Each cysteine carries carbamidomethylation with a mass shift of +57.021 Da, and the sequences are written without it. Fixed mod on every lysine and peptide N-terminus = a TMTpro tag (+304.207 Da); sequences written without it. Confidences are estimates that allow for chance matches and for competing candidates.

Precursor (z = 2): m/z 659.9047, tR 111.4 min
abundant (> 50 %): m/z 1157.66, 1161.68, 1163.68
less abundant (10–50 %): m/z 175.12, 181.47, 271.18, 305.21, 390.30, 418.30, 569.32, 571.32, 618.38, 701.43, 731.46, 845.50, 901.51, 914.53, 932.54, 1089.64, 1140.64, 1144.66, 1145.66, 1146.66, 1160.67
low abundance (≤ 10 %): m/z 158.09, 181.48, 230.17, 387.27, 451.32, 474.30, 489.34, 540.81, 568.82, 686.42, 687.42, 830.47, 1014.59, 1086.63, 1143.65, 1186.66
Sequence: IAELNSVIR
Certainty: secure
Other contenders: none in contention
Modified residues: only the fixed ones | Formula: C52[13C]7H104N14[15N]2O17 | Calculated monoisotopic mass: 1317.7941 Da | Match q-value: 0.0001 | Residues the ladder does not order: V7-I8
Fragment matches:
158.09: y1-NH3
175.12: y1
271.18: y2-NH3
305.21: cleaved tag
387.27: y3
390.30: a1
418.30: b1
474.30: y4
489.34: b2
571.32: y5-NH3
618.38: b3
701.43: y6
731.46: b4
830.47: y7
845.50: b5
901.51: y8
914.53: b6-H2O
932.54: b6

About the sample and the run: The study's record names Homo sapiens and Mus musculus. Recorded for this sample: run type: fraction series; material: hippocampus; tmt channels: wild type and Crbn knockout mice (4 each); fraction: 14. The proteins had been digested by trypsin. Instrument and fragmentation method: Orbitrap Eclipse, HCD.